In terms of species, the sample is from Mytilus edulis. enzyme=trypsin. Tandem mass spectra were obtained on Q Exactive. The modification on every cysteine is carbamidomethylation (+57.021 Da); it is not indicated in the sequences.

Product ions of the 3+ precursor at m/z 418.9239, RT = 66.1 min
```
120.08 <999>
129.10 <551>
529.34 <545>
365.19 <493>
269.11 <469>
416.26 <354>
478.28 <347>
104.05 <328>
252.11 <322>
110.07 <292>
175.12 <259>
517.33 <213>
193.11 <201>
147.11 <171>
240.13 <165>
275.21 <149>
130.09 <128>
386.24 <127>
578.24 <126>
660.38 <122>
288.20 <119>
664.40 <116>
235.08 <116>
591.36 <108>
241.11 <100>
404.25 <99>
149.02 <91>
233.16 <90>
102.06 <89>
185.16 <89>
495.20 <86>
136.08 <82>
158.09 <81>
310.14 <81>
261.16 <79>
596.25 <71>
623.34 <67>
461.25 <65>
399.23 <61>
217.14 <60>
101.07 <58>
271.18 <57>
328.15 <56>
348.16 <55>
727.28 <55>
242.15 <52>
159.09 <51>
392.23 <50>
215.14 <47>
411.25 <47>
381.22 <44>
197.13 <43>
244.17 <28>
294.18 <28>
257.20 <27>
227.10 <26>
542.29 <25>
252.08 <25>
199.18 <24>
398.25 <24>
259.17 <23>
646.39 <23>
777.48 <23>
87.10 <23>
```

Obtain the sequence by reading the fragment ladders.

With a charge of 3+, the precursor at m/z 418.9239 amounts to 1253.750 Da as a neutral molecule.

y series | from C-terminus | start H2O + H+ (19.018):
y1 147.11: +128.09 = K
y2 275.21: +128.10 = K
y3 404.25: +129.04 = E
y4 517.33: +113.08 = L/I
y5 664.40: +147.07 = F
y6 777.48: +113.08 = L/I
MH+ minus the last y ion: 477.28 = a gap (residues unknown)

b ladder from the N-terminus, baseline proton = 1.007:
b2 252.11: +251.10 = a gap, perhaps H + N
b3 365.19: +113.08 = L/I
b4 478.28: +113.09 = L/I
b5 591.36: +113.08 = L/I

Putting the steps together: [251.10 Da]LLLFLEKK. This is not a full sequence. Leu and Ile weigh the same, so both are written L.

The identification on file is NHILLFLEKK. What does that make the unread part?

251.10 = NH (calculated 251.102)
Calculated mass 1253.750 Da; observed 1253.750 Da.

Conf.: 99%
Matched peaks: {"102.06": "imm(E)", "110.07": "imm(H)", "120.08": "imm(F)", "129.10": "y(1)-H2O", "130.09": "y(1)-NH3", "147.11": "y(1)", "233.16": "internal LF-CO", "235.08": "b(2)-NH3", "252.11": "b(2)", "257.20": "y(2)-H2O", "259.17": "y(4)²⁺", "261.16": "internal LF", "275.21": "y(2)", "348.16": "b(3)-NH3", "365.19": "b(3)", "386.24": "y(3)-H2O", "404.25": "y(3)", "461.25": "b(4)-NH3", "478.28": "b(4)", "517.33": "y(4)", "591.36": "b(5)", "646.39": "y(5)-H2O", "664.40": "y(5)", "777.48": "y(6)"}